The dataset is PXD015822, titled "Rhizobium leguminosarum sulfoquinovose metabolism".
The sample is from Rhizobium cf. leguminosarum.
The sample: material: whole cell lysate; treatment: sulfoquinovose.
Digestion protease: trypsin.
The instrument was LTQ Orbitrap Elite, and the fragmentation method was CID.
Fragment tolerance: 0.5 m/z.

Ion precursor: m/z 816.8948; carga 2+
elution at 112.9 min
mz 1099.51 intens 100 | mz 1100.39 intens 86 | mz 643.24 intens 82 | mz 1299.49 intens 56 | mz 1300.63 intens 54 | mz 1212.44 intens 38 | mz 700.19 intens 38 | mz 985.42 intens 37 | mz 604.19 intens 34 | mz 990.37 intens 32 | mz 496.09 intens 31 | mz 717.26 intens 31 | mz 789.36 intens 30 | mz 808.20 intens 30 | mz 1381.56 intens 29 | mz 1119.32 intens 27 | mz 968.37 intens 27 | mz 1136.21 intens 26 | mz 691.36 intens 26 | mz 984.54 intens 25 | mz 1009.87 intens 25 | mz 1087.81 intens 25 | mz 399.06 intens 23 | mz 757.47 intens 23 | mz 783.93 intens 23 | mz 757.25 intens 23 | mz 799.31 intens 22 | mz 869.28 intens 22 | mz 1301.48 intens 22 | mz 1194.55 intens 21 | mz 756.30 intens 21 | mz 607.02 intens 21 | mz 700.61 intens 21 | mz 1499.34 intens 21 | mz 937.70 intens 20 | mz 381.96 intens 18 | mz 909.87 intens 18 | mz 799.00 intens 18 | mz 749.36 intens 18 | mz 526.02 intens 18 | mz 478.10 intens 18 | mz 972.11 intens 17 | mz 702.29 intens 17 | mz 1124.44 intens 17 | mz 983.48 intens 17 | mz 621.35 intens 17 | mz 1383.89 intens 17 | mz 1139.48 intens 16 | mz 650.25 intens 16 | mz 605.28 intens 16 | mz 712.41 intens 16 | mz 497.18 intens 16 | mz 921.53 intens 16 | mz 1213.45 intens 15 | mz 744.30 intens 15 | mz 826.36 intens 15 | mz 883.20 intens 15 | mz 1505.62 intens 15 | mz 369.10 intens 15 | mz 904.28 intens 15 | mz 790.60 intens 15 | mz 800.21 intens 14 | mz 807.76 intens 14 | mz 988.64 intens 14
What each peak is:
m/z 496.09: y4
m/z 643.24: y5 +M[Oxidation]
m/z 756.30: y6 +L
m/z 869.28: y7 +L
m/z 1099.51: y9 +DD
m/z 1212.44: y10 +L
m/z 1299.49: y11 +S
m/z 650.25: y11++
m/z 700.19: y12++ +V
m/z 990.37: b9
m/z 478.10: y4-H2O
m/z 1381.56: b12-H2O or y12-NH3
m/z 807.76: precursor-H2O++
m/z 1100.39: y9 isotope
m/z 1213.45: y10 isotope
m/z 1300.63: y11 isotope
Interpretation: FSVSLDDLLM[Oxidation]DFSK
Posterior probability: 0.99
Modifications: oxidation on M10
Error: -0.1 ppm
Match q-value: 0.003
Neutral mass: 1631.775 Da
Residues whose order the peaks leave open: F1-S2, D11-K14